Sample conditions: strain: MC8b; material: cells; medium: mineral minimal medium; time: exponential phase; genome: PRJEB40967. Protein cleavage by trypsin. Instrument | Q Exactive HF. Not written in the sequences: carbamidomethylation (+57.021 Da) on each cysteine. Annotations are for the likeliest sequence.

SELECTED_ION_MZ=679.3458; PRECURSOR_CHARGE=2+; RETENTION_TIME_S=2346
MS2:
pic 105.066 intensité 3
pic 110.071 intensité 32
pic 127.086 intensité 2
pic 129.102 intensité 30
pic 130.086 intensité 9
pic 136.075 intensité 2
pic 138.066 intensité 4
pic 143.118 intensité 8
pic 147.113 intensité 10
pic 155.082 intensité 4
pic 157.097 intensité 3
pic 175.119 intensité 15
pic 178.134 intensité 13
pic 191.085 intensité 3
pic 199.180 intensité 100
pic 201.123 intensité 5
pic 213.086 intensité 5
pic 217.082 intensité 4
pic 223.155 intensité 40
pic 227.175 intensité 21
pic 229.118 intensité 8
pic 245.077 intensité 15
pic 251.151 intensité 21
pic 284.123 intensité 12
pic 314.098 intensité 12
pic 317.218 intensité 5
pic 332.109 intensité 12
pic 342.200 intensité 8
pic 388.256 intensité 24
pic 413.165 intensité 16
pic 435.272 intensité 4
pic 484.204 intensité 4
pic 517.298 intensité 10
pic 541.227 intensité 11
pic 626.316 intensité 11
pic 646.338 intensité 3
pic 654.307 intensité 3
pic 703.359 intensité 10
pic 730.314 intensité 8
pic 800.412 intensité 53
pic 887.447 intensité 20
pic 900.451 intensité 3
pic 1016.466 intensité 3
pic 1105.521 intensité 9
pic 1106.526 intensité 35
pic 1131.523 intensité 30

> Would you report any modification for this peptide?
No.

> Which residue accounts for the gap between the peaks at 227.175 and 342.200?
Observed 115.025, residue mass 115.027, matched to aspartate (D).

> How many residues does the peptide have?
Number of residues: 13.

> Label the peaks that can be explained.
mz,ion
147.11,y1
317.22,y3
388.26,y4
517.30,y5
646.34,y6
703.36,y7
800.41,y8
887.45,y9
1131.52,y11
227.18,b2
342.20,b3
129.10,y1-H2O
130.09,y1-NH3
199.18,a2
127.09,internal-PG-CO
155.08,internal-PG
201.12,internal-ID-CO
217.08,internal-ES
229.12,internal-ID
245.08,internal-DE
284.12,internal-PGE
314.10,internal-DES-H2O
332.11,internal-DES
413.17,internal-PGEE
484.20,internal-PGEEA
541.23,internal-PGEEAG

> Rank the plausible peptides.
LIDESPGEEAGIK
Assignment confidence: 99%
Runners-up: n/a

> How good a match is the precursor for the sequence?
By calculation the m/z is 679.3459, which means an error of -0.2 ppm.

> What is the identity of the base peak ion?
For m/z 199.180, the assignment is a2: the first 2 residues (LI), charge 1+, minus CO.